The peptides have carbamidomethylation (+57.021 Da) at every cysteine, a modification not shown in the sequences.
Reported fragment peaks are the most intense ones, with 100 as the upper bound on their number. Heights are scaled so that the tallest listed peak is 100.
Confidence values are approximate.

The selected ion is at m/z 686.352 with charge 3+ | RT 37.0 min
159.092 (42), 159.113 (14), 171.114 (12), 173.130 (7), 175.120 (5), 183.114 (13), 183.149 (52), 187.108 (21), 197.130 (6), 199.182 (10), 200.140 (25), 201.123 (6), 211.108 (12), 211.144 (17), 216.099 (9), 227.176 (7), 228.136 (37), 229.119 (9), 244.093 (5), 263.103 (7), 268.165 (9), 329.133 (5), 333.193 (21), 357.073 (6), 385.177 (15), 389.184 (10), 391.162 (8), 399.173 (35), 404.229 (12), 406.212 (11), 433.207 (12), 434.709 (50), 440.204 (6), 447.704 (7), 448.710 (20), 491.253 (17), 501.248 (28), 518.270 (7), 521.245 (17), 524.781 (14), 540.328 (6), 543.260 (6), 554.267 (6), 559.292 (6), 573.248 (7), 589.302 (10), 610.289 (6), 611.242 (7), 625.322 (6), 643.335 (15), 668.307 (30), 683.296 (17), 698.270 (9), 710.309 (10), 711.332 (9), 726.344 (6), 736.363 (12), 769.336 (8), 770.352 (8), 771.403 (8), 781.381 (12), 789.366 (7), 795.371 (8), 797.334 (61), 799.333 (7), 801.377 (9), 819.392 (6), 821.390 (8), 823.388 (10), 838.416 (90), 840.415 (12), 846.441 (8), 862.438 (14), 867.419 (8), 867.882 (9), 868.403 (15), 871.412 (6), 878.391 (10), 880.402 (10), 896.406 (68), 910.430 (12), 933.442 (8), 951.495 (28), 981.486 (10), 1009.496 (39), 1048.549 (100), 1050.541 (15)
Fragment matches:
159.113,a2
171.114,int IG
183.149,int LP-CO
187.108,b2
211.144,int LP
216.099,int DQ-CO
244.093,int DQ
263.103,int FD
268.165,int PIG
329.133,b3-H2O
389.184,y3-NH3
391.162,int FDQ
399.173,b7²⁺
406.212,y3
433.207,int GLFD
448.710,b8²⁺
521.245,y4
524.781,y9²⁺
668.307,y5
683.296,b6
781.381,y6
797.334,b7
821.390,y7-NH3
838.416,y7
878.391,b8-H2O
896.406,b8
951.495,y8
1009.496,b9
1048.549,y9
Likeliest peptide: VSCAQHNVLPIGLFDQMK (0.99)
Modified residues: only the fixed ones | Chemical formula: C90H145N25O26S2 | Bond coverage: 11 of 17 | Neutral mass: 2056.034 Da

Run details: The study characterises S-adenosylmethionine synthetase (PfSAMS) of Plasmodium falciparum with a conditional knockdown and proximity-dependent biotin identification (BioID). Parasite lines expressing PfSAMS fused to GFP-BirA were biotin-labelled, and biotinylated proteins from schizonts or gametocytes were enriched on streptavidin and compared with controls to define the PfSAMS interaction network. The proteins were cleaved with trypsin. The fragmentation method was HCD.